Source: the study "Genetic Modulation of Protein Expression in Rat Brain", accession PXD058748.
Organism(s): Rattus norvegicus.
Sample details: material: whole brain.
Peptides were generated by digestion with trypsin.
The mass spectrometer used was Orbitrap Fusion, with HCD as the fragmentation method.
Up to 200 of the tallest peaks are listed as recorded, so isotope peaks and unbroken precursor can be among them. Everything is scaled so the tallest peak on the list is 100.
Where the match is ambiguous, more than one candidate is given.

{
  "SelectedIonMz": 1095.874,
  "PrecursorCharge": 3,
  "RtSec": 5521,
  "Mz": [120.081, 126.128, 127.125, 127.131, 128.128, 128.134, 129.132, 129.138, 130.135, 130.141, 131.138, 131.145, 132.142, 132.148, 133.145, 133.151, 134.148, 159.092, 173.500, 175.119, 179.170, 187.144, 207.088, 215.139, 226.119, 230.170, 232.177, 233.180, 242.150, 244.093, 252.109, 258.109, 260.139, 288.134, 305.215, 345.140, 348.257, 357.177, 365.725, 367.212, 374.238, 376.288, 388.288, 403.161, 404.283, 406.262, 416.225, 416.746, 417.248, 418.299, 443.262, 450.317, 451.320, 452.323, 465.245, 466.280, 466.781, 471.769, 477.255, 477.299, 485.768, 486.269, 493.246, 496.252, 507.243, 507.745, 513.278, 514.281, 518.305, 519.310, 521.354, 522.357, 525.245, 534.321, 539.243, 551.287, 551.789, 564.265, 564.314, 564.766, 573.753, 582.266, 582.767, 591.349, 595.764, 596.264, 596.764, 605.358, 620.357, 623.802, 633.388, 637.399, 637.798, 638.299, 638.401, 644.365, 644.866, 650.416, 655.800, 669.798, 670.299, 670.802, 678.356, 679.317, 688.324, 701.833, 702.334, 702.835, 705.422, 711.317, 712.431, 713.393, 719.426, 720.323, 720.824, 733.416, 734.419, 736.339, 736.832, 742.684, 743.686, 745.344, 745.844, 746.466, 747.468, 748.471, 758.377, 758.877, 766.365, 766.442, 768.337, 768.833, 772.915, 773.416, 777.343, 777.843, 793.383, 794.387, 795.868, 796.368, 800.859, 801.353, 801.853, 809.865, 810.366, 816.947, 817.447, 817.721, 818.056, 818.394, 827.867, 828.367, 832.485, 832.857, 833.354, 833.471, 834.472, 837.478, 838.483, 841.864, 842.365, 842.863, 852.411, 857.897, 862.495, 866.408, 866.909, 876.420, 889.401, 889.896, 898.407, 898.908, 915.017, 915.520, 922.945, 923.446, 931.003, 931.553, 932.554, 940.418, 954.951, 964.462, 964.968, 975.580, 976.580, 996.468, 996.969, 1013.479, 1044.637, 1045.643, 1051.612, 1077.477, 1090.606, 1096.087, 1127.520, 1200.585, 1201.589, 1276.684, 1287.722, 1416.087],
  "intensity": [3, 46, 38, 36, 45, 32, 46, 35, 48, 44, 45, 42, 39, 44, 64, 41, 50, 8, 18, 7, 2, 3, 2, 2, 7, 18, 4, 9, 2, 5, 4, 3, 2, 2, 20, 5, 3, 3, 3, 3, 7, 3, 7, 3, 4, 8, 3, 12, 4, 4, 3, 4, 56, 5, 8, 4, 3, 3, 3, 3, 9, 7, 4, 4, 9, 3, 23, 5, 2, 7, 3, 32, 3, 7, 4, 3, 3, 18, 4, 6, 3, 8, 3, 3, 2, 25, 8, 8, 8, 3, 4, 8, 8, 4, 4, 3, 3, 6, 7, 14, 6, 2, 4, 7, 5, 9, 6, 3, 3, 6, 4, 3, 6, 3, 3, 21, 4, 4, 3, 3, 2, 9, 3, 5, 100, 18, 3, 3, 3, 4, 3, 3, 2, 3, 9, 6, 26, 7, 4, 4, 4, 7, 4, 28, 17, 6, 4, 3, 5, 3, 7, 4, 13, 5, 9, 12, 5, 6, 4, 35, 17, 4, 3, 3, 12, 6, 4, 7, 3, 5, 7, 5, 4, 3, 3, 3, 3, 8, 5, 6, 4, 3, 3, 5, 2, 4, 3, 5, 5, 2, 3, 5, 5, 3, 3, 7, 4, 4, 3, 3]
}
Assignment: [TMTpro]-C[Carbamidomethyl]VNDM[Oxidation]HNFTNEILTWDLDPQAK[TMTpro] (near certain)
Modified residues: a TMTpro tag on the N-terminus, carbamidomethylation on C1, oxidation on M5 and a TMTpro tag on K22
Molecular formula: C131[13C]14H223N33[15N]4O45S2
Theoretical neutral mass: 3284.6091 Da
Share of listed intensity explained: 66%
Bonds covered: 21 of 21
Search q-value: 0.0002
Protein: Reticulon-3 (Rtn3, Q6RJR6)
Position in protein: 294-315
Peak identities: 120.081 = imm F; 126.128 = reporter ion; 127.125 = reporter ion; 127.131 = reporter ion; 128.128 = reporter ion; 128.134 = reporter ion; 129.132 = reporter ion; 129.138 = reporter ion; 130.135 = reporter ion; 130.141 = reporter ion; 131.138 = reporter ion; 131.145 = reporter ion; 132.142 = reporter ion; 132.148 = reporter ion; 133.145 = reporter ion; 133.151 = reporter ion; 134.148 = reporter ion; 159.092 = imm W; 187.144 = int. LT-CO; 215.139 = int. LT; 226.119 = int. PQ; 244.093 = int. NE; 252.109 = int. HN; 260.139 = int. TW-CO; 288.134 = int. TW; 305.215 = intact tag; 345.140 = int. TNE; 357.177 = int. NEI; 365.725 = y4-NH3^2; 374.238 = y4^2; 403.161 = int. TWD; 451.320 = y1; 452.323 = y1+i; 465.245 = b1; 522.357 = y2; 539.243 = b6^2; 564.314 = b2; 596.264 = b7^2; 596.764 = b7^2+i; 633.388 = y3-NH3; 650.416 = y3; 669.798 = b8^2; 670.299 = b8^2+i; 670.802 = b8^2+2i; 678.356 = b3; 711.317 = b9-H2O^2; 720.323 = b9^2; 720.824 = b9^2+i; 747.468 = y4; 748.471 = y4+i; 768.337 = b10-H2O^2; 768.833 = b10-H2O^2+i; 777.343 = b10^2; 777.843 = b10^2+i; 793.383 = b4; 794.387 = b4+i; 832.857 = b11-H2O^2; 833.354 = b11-NH3^2; 841.864 = b11^2; 842.365 = b11^2+i; 842.863 = b11^2+2i; 862.495 = y5; 876.420 = b5-CH4SO; 889.401 = b12-H2O^2; 889.896 = b12-NH3^2; 898.407 = b12^2; 898.908 = b12^2+i; 940.418 = b5; 954.951 = b13^2; 975.580 = y6; 976.580 = y6+i; 996.468 = b14-H2O^2; 996.969 = b14-H2O^2+i; 1013.479 = b6-CH4SO; 1077.477 = b6; 1090.606 = y7; 1127.520 = b7-CH4SO; 1276.684 = y8